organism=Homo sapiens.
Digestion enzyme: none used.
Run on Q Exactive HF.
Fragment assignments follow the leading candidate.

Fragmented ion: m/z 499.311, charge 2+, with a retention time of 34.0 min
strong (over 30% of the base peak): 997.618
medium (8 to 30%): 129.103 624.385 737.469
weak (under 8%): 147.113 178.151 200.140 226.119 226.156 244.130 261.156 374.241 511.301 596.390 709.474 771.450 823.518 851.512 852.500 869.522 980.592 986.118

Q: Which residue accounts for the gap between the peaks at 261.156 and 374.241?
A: The distance between the peaks is 113.085, which fits the residue mass of leucine or isoleucine (L/I), 113.084.

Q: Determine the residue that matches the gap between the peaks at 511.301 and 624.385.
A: A gap of 113.084 fits leucine or isoleucine (L/I), residue mass 113.084.

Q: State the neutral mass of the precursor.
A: M = (m/z − 1.00728) × 2 = 996.607 Da.

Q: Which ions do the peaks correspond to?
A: {"y1 +K": 147.113, "y2 +N": 261.156, "y3 +L": 374.241, "b5": 511.301, "b6 +I": 624.385, "b7 +L": 737.469, "b8 +N": 851.512, "y1-18": 129.103, "y2-17": 244.130, "a6": 596.390, "a7": 709.474, "a8": 823.518, "parent": 997.618}

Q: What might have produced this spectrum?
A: RVGPTILNK, 99%

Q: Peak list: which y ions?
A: y1, y2 and y3.